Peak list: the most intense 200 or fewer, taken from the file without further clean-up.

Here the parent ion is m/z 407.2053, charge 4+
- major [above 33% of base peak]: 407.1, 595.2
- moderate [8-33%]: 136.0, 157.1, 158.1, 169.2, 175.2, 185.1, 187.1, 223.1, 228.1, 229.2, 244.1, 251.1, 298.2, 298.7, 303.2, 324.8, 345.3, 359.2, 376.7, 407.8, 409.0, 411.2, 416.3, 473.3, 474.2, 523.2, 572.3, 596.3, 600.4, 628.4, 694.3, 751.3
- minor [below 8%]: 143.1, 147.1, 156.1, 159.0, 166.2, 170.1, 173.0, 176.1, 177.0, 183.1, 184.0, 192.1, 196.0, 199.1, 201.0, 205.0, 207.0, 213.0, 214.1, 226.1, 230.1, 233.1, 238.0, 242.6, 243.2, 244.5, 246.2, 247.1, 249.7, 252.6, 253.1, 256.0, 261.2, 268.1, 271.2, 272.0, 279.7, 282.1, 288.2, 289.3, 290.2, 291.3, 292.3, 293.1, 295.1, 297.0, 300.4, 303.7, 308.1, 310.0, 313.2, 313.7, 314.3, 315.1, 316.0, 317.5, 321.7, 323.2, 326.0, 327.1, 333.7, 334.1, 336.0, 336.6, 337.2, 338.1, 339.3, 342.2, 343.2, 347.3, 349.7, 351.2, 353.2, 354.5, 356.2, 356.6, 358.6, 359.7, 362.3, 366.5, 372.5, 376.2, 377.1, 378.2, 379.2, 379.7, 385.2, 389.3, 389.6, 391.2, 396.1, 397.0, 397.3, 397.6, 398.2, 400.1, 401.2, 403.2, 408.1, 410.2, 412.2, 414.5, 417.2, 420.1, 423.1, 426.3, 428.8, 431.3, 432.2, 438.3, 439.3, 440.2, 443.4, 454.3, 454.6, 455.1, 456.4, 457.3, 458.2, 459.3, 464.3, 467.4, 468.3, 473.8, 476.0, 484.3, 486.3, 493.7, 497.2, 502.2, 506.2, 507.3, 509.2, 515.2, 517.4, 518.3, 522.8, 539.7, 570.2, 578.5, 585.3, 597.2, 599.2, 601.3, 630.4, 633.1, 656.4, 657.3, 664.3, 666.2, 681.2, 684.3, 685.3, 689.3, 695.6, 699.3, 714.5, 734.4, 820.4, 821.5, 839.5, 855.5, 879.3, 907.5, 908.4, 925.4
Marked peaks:
y1 +R 175.2
y2 +A 246.2
y3 +V 345.3
y4 +Q 473.3
y5 +V 572.3
y8^2 +SSE 438.3
b3^2 +RHD 205.0
b5 +AD 595.2
b5^2 298.2
b6 +V 694.3
b7 +G 751.3
b7^2 376.7
b7^3 251.1
b9 +SS 925.4
b5 isotope 596.3
Call: RHDADVGSSEVQVAR - 0.99
Modified residues: none
Monoisotopic mass: 1624.7917 Da
Mass error: +0.2 ppm
Bonds covered: 10 of 14
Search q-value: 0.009
Source protein: 30S ribosomal protein S15 (CHLRE_06g264300v5, A8HWZ8)
Position in protein: 52-66
Taxon: Chlamydomonas reinhardtii
Precursor neutral mass: 1624.792 Da

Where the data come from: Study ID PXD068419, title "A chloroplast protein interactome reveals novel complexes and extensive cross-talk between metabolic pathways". This one is from Chlamydomonas reinhardtii. Sample conditions: material: cells; genotype: expressing Venus-3xFLAG-tagged chloroplast protein; treatment: anti-FLAG affinity purification; medium: TP medium, air bubbling, 150 umol photons m-2 s-1 light; extract: FLAG pull-down eluate, in-gel tryptic digest. The proteins were cleaved with trypsin. Data acquired on Orbitrap Fusion Lumos. Fragment masses are of low resolution, good to about 0.5 m/z.